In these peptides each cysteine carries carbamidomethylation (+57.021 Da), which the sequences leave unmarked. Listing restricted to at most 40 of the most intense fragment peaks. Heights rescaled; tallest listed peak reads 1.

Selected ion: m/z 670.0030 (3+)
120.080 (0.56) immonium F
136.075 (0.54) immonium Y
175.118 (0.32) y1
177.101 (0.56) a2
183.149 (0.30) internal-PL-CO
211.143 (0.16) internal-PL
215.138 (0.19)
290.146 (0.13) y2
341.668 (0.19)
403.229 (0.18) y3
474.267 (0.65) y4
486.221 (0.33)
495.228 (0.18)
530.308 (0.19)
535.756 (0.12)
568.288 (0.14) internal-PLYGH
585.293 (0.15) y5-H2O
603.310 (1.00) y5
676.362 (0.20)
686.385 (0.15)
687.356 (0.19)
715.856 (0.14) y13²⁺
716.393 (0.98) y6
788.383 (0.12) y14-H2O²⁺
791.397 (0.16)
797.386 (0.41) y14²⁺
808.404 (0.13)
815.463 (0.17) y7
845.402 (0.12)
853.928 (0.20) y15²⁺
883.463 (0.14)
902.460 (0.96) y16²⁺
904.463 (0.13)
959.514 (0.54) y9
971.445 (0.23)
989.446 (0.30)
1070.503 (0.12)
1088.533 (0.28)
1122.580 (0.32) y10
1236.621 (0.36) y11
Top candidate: GFPLYGHNYGSVLEAIDR - 99%
Mods: none | Molecular formula: C92H134N24O27 | Monoisotopic mass: 2006.9850 Da | Error: +1.1 ppm | Matched intensity: 73% | Bonds covered: 14 of 17 | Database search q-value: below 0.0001 | Protein: Protoporphyrinogen oxidase (KIW84_035326, A0A9D4Y5T2) | Observed mass: 2006.987 Da | Order not fixed by the main ion series: G1-F2, G6-H7, G10-S11

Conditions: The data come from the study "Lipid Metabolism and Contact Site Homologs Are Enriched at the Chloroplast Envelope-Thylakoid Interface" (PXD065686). The sample was taken from Lathyrus oleraceus. Sample conditions: material: chloroplast membrane fraction; extract: sucrose gradient membrane fraction, in-gel tryptic digest. The protein sample was treated with trypsin for digestion. The mass spectrometer used for acquisition was Orbitrap Eclipse.